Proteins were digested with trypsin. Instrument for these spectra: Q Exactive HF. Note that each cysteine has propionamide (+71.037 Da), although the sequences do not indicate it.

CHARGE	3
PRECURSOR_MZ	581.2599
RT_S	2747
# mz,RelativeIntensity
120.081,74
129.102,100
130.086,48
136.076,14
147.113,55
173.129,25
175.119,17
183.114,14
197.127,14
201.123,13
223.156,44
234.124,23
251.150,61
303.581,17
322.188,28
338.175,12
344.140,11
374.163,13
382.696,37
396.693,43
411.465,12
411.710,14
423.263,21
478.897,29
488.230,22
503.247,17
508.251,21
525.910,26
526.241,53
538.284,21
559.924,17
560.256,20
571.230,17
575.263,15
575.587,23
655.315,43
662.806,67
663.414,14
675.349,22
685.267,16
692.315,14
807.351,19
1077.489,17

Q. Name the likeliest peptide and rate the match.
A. KDDLEGM[+15.9949]DFHDYLK [99%]

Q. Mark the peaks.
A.
- Imm-F, 120.081
- y(1)-H2O, 129.102
- y(1)-NH3, 130.086
- Imm-Y, 136.076
- y(1), 147.113
- y(5)(2+), 338.175
- y(6)(2+), 411.710
- y(3), 423.263
- y(4), 538.284
- precursor-H2O(3+), 575.263
- precursor-NH3(3+), 575.587
- y(5), 675.349
- y(11)(2+), 692.315
- y(13)(2+), 807.351